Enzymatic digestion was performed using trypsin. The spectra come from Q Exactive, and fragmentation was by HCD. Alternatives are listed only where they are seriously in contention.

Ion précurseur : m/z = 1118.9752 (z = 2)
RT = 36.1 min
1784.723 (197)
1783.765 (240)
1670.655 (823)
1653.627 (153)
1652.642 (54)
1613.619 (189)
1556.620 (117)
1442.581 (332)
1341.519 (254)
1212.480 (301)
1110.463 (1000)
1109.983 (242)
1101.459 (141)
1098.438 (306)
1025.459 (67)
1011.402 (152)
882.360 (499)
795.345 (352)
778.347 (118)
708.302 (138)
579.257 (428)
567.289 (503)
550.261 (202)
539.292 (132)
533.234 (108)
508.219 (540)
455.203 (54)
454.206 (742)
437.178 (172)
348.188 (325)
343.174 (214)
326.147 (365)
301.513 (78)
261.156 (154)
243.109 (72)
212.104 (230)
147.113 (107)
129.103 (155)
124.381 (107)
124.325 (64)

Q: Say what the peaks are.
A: y1 +K (147.113), y2 +N (261.156), y3 +S (348.188), y4 +C(cam) (508.219), y5 +A (579.257), y6 +E (708.302), y8 +SS (882.360), y9 +E (1011.402), y10 +S (1098.438), y11 +N (1212.480), y12 +E (1341.519), y13 +T (1442.581), y14 +N (1556.620), y15 +G (1613.619), y16 +G (1670.655), y17 +L (1783.765), b2 +PN (212.104), b3 +N (326.147), b4 +Q (454.206), b5 +L (567.289), b10 (1025.459), y1-H2O (129.103), y16-H2O (1652.642), y16-NH3 (1653.627), b4-NH3 (437.178), b5-NH3 (550.261), b8-NH3 (778.347), a5 (539.292), precursor-H2O^2 (1109.983), precursor-NH3^2 (1110.463), NQ internal (243.109)

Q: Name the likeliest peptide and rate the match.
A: PNNQLGGNTENSESSEAC(cam)SNK 0.99

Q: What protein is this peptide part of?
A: CCR4-NOT transcription complex subunit 10 (CNOT10, Q5ZIW2, Gallus gallus), residues 487 to 507.

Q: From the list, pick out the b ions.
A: b2, b3, b4, b5 and b10.

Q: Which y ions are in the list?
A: y1, y2, y3, y4, y5, y6, y8, y9, y10, y11, y12, y13, y14, y15, y16 and y17.

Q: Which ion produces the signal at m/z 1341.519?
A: The ion y12 gives the peak at m/z 1341.519; it corresponds to the last 12 residues (ENSESSEACSNK), charge 1+.